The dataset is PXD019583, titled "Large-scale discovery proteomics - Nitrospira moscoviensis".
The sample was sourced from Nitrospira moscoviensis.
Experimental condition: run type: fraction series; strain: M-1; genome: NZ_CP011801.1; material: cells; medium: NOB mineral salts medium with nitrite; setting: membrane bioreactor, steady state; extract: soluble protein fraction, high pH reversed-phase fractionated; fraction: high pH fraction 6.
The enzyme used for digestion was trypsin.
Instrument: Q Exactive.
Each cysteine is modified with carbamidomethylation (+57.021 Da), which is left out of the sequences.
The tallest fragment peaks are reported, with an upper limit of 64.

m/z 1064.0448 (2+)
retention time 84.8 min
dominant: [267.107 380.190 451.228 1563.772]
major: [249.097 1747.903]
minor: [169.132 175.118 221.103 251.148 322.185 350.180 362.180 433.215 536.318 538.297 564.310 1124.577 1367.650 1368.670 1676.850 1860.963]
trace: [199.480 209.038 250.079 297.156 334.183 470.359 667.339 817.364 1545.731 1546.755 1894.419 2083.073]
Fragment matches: y1 +R (175.118) | y4 +LYS (538.297) | y5 +E (667.339) | y9 (1124.577) | y11 +NE (1367.650) | y13 +PV (1563.772) | y14 +L (1676.850) | y15 +A (1747.903) | y16 +I (1860.963) | b2 +EH (267.107) | b3 +I (380.190) | b4 +A (451.228) | b5 +L (564.310) | y13-NH3 (1546.755) | b2-H2O (249.097) | b3-H2O (362.180) | b4-H2O (433.215) | a5 (536.318) | int. HI (251.148) | int. HIA (322.185)
Proposed peptide: EHIALPVNEQMVVELYSR
Estimated confidence: firm, 99%
PTMs: none
Elemental formula: C94H151N25O29S
Theoretical neutral mass: 2126.0830 Da
Cleavages seen: 9 of 17
Source protein: Small ribosomal subunit protein uS4 (rpsD, A0A0K2G9P3)
Precursor neutral mass: 2126.075 Da